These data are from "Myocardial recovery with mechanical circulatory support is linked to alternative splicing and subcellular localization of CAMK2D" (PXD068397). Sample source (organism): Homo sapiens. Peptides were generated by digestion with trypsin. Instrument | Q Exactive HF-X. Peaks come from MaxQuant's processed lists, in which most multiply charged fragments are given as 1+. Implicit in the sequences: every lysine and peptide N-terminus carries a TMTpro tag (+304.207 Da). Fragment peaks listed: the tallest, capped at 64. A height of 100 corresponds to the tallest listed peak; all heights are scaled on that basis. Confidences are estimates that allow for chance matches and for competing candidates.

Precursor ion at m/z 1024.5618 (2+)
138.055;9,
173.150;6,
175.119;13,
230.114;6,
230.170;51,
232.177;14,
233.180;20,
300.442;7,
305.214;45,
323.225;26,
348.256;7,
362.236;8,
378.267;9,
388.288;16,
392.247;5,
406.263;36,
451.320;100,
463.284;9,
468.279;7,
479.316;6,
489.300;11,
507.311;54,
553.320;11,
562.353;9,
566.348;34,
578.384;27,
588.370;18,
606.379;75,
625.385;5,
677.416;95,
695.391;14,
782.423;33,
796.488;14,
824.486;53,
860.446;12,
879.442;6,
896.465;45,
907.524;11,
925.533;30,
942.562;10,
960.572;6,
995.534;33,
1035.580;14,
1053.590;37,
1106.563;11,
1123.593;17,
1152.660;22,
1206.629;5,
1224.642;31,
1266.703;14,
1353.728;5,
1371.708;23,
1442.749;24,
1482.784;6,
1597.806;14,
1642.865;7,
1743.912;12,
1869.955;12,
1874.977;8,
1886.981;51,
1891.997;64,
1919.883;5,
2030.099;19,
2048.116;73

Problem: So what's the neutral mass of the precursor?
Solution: First m/z − 1.00728, then × 2: 2047.109 Da.

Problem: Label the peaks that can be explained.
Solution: int(TQ) at 230.114, whole tag at 305.214, a1 at 378.267, b1 at 406.263, y1 at 451.320, a2 at 479.316, b2-18 at 489.300, b2 at 507.311, y2 at 566.348, a3 at 578.384, b3-18 at 588.370, b3 at 606.379, b4 at 677.416, y3 at 695.391, y4 at 782.423, a5 at 796.488, b5 at 824.486, y5-17 at 879.442, y5 at 896.465, b6-18 at 907.524, b6 at 925.533, y6 at 995.534, b7-18 at 1035.580, b7 at 1053.590, y7-17 at 1106.563, y7 at 1123.593, b8 at 1152.660, y8-18 at 1206.629, y8 at 1224.642, b9 at 1266.703, b10 at 1353.728, y9 at 1371.708, y10 at 1442.749, b11 at 1482.784, b12 at 1597.806, y12 at 1642.865, precursor at 2048.116

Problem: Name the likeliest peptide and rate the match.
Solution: TTVAFTQVNSEDK
Confidence in the match: very high, 99%

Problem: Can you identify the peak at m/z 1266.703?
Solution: The peak at m/z 1266.703 comes from b9, that is, the first 9 residues (TTVAFTQVN), charge 1+.

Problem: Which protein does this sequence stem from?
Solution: Large ribosomal subunit protein eL8 (RPL7A, P62424), residues 200 to 212.

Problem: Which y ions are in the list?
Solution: y1, y2, y3, y4, y5, y6, y7, y8, y9, y10 and y12.

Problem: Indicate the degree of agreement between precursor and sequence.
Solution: The calculated m/z comes out at 1024.5614, for an error of +0.4 ppm.